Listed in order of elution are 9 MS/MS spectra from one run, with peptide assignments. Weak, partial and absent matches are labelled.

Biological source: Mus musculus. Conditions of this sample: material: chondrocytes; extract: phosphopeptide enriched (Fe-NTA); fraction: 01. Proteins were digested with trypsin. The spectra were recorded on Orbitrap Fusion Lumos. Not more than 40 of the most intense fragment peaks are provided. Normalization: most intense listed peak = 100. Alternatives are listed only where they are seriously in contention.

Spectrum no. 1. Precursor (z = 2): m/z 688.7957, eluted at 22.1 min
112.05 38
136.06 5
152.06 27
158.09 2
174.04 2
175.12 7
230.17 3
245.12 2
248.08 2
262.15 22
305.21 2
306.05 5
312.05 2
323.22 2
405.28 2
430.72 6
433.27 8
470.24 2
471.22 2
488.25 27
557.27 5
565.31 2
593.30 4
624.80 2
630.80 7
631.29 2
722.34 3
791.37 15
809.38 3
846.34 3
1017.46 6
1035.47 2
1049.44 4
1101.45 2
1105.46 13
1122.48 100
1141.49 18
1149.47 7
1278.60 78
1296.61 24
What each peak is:
175.12 y(1) +R
262.15 y(2) +S
488.25 y(4) +PE
433.27 b(1) +[TMTpro]-Q
593.30 b(2) +C[Carbamidomethyl]
722.34 b(3) +E
158.09 y(1)-17
245.12 y(2)-17
470.24 y(4)-18
471.22 y(4)-17
557.27 y(5)-98
846.34 y(7)-98
791.37 b(4)-98
1017.46 b(6)-98
405.28 a(1)
565.31 a(2)
305.21 whole tag
Peptide candidates: {"[TMTpro]-QC[Carbamidomethyl]ES[Phospho]PESR": "99%"}
Mass error: +0.3 ppm; Protein's organism: Mus musculus

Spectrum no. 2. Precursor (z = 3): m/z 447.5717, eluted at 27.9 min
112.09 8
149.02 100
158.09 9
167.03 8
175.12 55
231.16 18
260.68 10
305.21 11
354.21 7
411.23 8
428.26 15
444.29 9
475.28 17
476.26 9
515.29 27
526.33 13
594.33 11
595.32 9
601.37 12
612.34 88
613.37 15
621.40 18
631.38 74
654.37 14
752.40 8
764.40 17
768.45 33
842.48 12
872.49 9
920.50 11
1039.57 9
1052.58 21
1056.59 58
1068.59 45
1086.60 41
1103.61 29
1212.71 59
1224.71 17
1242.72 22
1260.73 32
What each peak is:
175.12 y(1) +R
428.26 y(4) +GPV
515.29 y(5) +S
612.34 y(6) +P
231.16 b(1)^2 +[TMTpro]-R
158.09 y(1)-17
354.21 y(3)-17
411.23 y(4)-17
594.33 y(6)-18
595.32 y(6)-17
631.38 b(3)-98
872.49 b(6)-98
112.09 imm R-17
305.21 whole tag
Peptide candidates: {"[TMTpro]-RST[Phospho]PSGPVR": "75%", "[TMTpro]-RS[Phospho]TPSGPVR": "25%"}

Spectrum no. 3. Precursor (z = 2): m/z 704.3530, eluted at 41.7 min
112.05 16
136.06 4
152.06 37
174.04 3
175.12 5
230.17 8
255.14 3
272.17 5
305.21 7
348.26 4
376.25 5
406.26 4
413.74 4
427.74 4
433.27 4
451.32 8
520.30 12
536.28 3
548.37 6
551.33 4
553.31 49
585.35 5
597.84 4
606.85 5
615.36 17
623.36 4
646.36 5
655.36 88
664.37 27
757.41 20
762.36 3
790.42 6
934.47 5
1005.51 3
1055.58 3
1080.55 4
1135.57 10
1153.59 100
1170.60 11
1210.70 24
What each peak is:
175.12 y(1) +R
272.17 y(2) +P
553.31 y(5) +PPS
376.25 b(1) +[TMTpro]-A
433.27 b(2) +G
520.30 b(3) +S
255.14 y(2)-17
536.28 y(5)-17
790.42 y(8)-98
934.47 y(10)-98
757.41 b(6)-98
348.26 a(1)
655.36 parent-98^2
305.21 whole tag
Peptide candidates: {"[TMTpro]-AGSPAS[Phospho]PPSPR": "99%"}
Mass error: +2.5 ppm; Protein's organism: Mus musculus

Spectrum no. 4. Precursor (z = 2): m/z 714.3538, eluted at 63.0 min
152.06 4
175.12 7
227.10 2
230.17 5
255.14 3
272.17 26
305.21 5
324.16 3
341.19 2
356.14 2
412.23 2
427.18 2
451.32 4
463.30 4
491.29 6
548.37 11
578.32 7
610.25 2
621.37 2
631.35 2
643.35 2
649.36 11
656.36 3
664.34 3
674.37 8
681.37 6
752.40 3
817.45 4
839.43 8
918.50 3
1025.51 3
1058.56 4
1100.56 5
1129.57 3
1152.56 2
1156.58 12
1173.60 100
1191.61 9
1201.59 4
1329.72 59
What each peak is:
175.12 y(1) +R
272.17 y(2) +P
491.29 b(1) +[TMTpro]-W
578.32 b(2) +S
649.36 b(3) +A
817.45 b(5) +PA
918.50 b(6) +T
255.14 y(2)-17
341.19 y(3)-98
412.23 y(4)-98
681.37 y(7)-98
752.40 y(8)-98
839.43 y(9)-98
631.35 b(3)-18
1058.56 b(8)-98
463.30 a(1)
621.37 a(3)
305.21 whole tag
Peptide candidates: {"[TMTpro]-WSAPATAS[Phospho]PR": "99%"}
Mass error: -0.0 ppm; Protein's organism: Mus musculus

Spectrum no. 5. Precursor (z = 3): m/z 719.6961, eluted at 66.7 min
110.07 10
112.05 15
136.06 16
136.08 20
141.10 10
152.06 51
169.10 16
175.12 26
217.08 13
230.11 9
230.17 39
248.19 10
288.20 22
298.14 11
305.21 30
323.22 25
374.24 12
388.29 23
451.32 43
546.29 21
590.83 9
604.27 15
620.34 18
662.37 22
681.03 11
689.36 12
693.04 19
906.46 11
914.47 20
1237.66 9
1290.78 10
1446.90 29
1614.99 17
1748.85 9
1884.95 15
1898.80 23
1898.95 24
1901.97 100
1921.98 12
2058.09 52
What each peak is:
175.12 y(1) +R
288.20 y(2) +L
546.29 y(4) +EE
590.83 y(7)^2 +SK[TMTpro]D
1884.95 b(12)-98
305.21 whole tag
Peptide candidates: {"[TMTpro]-S[Phospho]FAATDSK[TMTpro]DEELR": "70%", "[TMTpro]-SFAAT[Phospho]DSK[TMTpro]DEELR": "20%"}
Protein's organism: Mus musculus

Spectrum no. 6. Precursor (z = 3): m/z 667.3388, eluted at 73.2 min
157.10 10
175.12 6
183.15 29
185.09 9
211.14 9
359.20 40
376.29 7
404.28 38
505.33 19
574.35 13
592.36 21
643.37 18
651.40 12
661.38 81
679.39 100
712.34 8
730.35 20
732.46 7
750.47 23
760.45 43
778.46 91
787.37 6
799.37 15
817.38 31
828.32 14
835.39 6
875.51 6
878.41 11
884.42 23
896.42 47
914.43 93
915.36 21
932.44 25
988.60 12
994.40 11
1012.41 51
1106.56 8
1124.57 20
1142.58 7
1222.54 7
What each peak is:
175.12 y(1) +R
359.20 y(3) +PS
828.32 y(8)
915.36 y(9) +S
1012.41 y(10) +P
1222.54 y(12) +PL
404.28 b(1) +[TMTpro]-V
505.33 b(2) +T
592.36 b(3) +S
679.39 b(4) +S
778.46 b(5) +V
875.51 b(6) +P
988.60 b(7) +L
730.35 y(8)-98
817.38 y(9)-98
914.43 y(10)-98
994.40 y(10)-18
1124.57 y(12)-98
574.35 b(3)-18
661.38 b(4)-18
760.45 b(5)-18
376.29 a(1)
651.40 a(4)
750.47 a(5)
157.10 int(PS-28)
183.15 int(PL-28)
185.09 int(PS)
211.14 int(PL)
Peptide candidates: {"[TMTpro]-VTSSVPLPSGGTSS[Phospho]PSR": "75%", "[TMTpro]-VTSSVPLPSGGTS[Phospho]SPSR": "15%", "[TMTpro]-VTSSVPLPSGGT[Phospho]SSPSR": "5%"}
Protein's organism: Mus musculus

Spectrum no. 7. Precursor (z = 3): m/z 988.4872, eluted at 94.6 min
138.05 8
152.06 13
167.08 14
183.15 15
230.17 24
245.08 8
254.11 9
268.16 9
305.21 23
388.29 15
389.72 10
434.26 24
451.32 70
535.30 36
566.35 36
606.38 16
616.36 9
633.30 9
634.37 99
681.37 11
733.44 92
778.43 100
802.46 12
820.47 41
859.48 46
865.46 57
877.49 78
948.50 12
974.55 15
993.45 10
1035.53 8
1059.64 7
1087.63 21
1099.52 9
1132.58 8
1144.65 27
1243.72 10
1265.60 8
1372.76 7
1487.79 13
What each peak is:
451.32 y(1) +K[TMTpro]
566.35 y(2) +D
681.37 y(3) +D
778.43 y(4) +P
389.72 y(4)^2
865.46 y(5) +S
1099.52 y(7) +SM[Oxidation]
1265.60 y(21)^2
434.26 b(1) +[TMTpro]-E
535.30 b(2) +T
634.37 b(3) +V
733.44 b(4) +V
820.47 b(5) +S
877.49 b(6) +G
974.55 b(7) +P
1087.63 b(8) +L
1144.65 b(9) +G
1243.72 b(10) +V
1372.76 b(11) +E
1487.79 b(12) +D
948.50 y(6)-64
1035.53 y(7)-64
1132.58 y(8)-64
633.30 y(9)-98^2
616.36 b(3)-18
802.46 b(5)-18
859.48 b(6)-18
606.38 a(3)
1059.64 a(8)
245.08 int(ED)
268.16 int(GPL)
305.21 whole tag
Peptide candidates: {"[TMTpro]-ETVVSGPLGVEDIS[Phospho]PSM[Oxidation]SPDDK[TMTpro]": "90%", "[TMTpro]-ETVVSGPLGVEDISPS[Phospho]M[Oxidation]SPDDK[TMTpro]": "5%"}
Mass error: +0.6 ppm

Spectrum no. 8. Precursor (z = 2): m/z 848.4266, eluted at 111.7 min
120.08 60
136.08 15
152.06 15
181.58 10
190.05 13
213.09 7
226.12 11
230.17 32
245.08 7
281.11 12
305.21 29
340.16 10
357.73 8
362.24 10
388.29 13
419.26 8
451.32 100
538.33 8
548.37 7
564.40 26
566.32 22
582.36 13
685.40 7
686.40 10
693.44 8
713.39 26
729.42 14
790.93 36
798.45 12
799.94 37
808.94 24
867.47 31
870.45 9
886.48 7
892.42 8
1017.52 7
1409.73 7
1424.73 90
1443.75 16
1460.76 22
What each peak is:
451.32 y(1) +K[TMTpro]
582.36 y(2) +M
729.42 y(3) +F
362.24 b(1) +[TMTpro]-G
419.26 b(2) +G
566.32 b(3) +F
713.39 b(4) +F
798.45 y(4)-98
538.33 a(3)
685.40 a(4)
120.08 imm F
305.21 whole tag
Peptide candidates: {"[TMTpro]-GGFFSS[Phospho]FMK[TMTpro]": "85%", "[TMTpro]-GGFFS[Phospho]SFMK[TMTpro]": "10%"}
Mass error: -0.1 ppm; Protein's organism: Mus musculus

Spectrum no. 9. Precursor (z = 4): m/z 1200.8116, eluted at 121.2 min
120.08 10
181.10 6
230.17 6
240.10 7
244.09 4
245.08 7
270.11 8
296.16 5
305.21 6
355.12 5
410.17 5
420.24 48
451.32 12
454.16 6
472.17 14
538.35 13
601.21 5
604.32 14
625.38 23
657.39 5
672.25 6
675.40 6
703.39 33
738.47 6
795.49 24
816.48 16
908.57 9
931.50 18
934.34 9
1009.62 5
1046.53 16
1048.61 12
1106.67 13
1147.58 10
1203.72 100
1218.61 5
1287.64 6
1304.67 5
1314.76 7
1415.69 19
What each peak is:
451.32 y(1) +K[TMTpro]
538.35 y(2) +S
625.38 y(3) +S
738.47 y(4) +L
795.49 y(5) +G
908.57 y(6) +L
1009.62 y(7) +T
1106.67 y(8) +P
1203.72 y(9) +P
420.24 b(1) +[TMTpro]-D
604.32 b(3) +PS
703.39 b(4) +V
816.48 b(5) +L
931.50 b(6) +D
1046.53 b(7) +D
1147.58 b(8) +T
1218.61 b(9) +A
1314.76 y(10)-17
657.39 y(10)-18^2
1287.64 b(10)-98
1415.69 b(11)-98
675.40 a(4)
244.09 int(QD)
245.08 int(DE)
270.11 int(PGD)
296.16 int(PPT)
410.17 int(FDF)
472.17 int(PGDSD)
601.21 int(PGDSDE)
120.08 imm F
305.21 whole tag
Peptide candidates: {"[TMTpro]-DPSVLDDTAS[Phospho]QPGDSDEAFDFFEQQDEVQPPTLGLSSK[TMTpro]": "80%", "[TMTpro]-DPSVLDDTASQPGDS[Phospho]DEAFDFFEQQDEVQPPTLGLSSK[TMTpro]": "20%"}
Protein's organism: Mus musculus